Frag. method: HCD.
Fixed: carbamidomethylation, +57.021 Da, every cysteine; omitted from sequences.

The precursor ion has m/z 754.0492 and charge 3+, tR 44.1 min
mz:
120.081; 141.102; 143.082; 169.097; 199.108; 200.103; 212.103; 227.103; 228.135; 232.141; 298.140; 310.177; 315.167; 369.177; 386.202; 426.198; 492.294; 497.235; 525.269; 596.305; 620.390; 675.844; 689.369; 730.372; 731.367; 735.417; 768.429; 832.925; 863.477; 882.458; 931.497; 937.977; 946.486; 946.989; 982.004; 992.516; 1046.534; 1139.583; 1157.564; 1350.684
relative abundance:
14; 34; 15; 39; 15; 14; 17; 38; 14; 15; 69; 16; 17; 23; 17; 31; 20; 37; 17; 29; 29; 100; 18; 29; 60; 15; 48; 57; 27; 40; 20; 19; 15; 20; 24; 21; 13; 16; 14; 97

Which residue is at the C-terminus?
Arginine, R.

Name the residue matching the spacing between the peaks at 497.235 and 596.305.
The two peaks differ by 99.070; this matches valine (V), residue mass 99.068.

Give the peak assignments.
* 232.141 = y2
* 492.294 = y4
* 620.390 = y5
* 735.417 = y6
* 863.477 = y7
* 992.516 = y8
* 1139.583 = y9
* 1350.684 = y11
* 675.844 = y11²⁺
* 832.925 = y14²⁺
* 882.458 = y15²⁺
* 946.486 = y16²⁺
* 982.004 = y17²⁺
* 1046.534 = y18²⁺
* 730.372 = y19³⁺
* 169.097 = b2
* 298.140 = b3
* 369.177 = b4
* 497.235 = b5
* 596.305 = b6
* 731.367 = y12-NH3²⁺
* 937.977 = y16-NH3²⁺
* 141.102 = a2
* 199.108 = internal-PE-CO
* 200.103 = internal-AQ
* 212.103 = internal-PN
* 227.103 = internal-PE
* 228.135 = internal-QV
* 315.167 = internal-QVS
* 386.202 = internal-AQVS
* 426.198 = internal-PEAQ
* 525.269 = internal-PEAQV
* 120.081 = imm F
* 946.989 = y16²⁺ isotope

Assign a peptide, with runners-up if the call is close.
APEAQVSVQPNFQ[Deamidated]QDKFLGR, 0.95